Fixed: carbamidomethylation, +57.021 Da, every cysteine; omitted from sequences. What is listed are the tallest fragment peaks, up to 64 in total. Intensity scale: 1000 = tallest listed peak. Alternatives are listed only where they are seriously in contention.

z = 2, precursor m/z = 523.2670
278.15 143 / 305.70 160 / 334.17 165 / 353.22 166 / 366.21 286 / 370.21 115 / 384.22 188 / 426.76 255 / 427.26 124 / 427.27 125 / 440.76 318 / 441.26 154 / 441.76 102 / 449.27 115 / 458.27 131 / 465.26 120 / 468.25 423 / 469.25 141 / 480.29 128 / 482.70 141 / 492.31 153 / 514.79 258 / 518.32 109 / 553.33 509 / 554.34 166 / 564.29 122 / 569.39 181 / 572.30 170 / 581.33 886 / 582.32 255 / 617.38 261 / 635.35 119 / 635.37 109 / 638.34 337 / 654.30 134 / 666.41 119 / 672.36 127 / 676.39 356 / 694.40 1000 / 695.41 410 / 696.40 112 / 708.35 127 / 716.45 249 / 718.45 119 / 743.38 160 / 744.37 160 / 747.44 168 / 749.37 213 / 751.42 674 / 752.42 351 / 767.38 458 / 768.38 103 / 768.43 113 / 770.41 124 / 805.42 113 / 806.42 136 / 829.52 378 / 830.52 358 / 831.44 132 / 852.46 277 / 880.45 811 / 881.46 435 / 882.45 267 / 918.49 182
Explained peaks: 465.26 = y4+ | 353.22 = b3+ | 468.25 = b4+ | 581.33 = b5+ | 694.40 = b6+ | 751.42 = b7+ | 880.45 = b8+ | 440.76 = b8++ | 334.17 = y3-H2O+ | 564.29 = b5-NH3+ | 676.39 = b6-H2O+ | 469.25 = b4+ 13C | 582.32 = b5+ 13C | 695.41 = b6+ 13C | 752.42 = b7+ 13C | 881.46 = b8+ 13C
Possible sequences:
1. SKHDIIGEF 0.99
Modifications: none; Calculated mass: 1044.5240 Da; Precursor error: -4.4 ppm; Matched intensity: 43%; Protein: Synaptotagmin-1 (SYT1, P21579); Precursor neutral mass: 1044.519 Da

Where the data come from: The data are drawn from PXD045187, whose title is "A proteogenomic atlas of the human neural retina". The biological source of the sample is Homo sapiens. The sample: material: neural retina; clinical group: healthy (no visual impairment). Enzyme: chymotrypsin. For these measurements the instrument was timsTOF Pro 2. Fragments were measured at unit resolution, so match them within 0.5 m/z.